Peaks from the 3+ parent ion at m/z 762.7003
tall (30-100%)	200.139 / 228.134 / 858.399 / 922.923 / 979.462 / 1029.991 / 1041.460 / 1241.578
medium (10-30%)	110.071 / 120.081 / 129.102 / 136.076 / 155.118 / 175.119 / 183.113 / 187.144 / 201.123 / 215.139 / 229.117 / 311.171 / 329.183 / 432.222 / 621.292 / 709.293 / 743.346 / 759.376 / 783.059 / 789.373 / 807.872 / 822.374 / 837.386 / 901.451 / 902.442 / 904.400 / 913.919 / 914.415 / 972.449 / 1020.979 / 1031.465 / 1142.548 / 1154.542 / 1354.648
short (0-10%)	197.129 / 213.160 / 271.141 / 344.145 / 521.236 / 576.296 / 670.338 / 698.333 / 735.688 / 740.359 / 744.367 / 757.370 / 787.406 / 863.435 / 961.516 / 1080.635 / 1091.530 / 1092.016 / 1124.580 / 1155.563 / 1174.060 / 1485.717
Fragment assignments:
175.119	y1 +R
432.222	y3 +QE
789.373	y6 +ELD
904.400	y7 +D
1041.460	y8 +H
521.236	y8++
1154.542	y9 +L
1241.578	y10 +S
621.292	y10++
1354.648	y11 +L
1485.717	y12 +M
743.346	y12++
807.872	y13++ +E
858.399	y14++ +T
922.923	y15++ +E
979.462	y16++ +L
1029.991	y17++ +T
228.134	b2 +NL
329.183	b3 +T
913.919	y15-H2O++
1020.979	y17-H2O++
311.171	b3-H2O
740.359	b13-H2O++
200.139	a2
183.113	int LS-H2O
187.144	int LT-CO
197.129	int LT-H2O
201.123	int LS
215.139	int LT
229.117	int LD
110.071	imm. H
914.415	y15-H2O++ iso1
Call: NLTLETEMLSLHDELDQER - 99%
Mods: none | Bond coverage: 14 of 18 | Protein: Rho GTPase-activating protein 24 (Arhgap24, Q8C4V1) | Protein's organism: Mus musculus | Measured neutral mass: 2285.079 Da | Residues whose order the peaks leave open: N1-L2, E14-D16, Q17-E18

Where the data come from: Taxon: Mus musculus. Experimental condition: material: primary myoblasts; genotype: floxed control (Tnf flox); time: 2 days differentiation; extract: nuclear protein fraction. Proteins were proteolysed with trypsin. MS/MS on Orbitrap Exploris 480, fragmentation by HCD.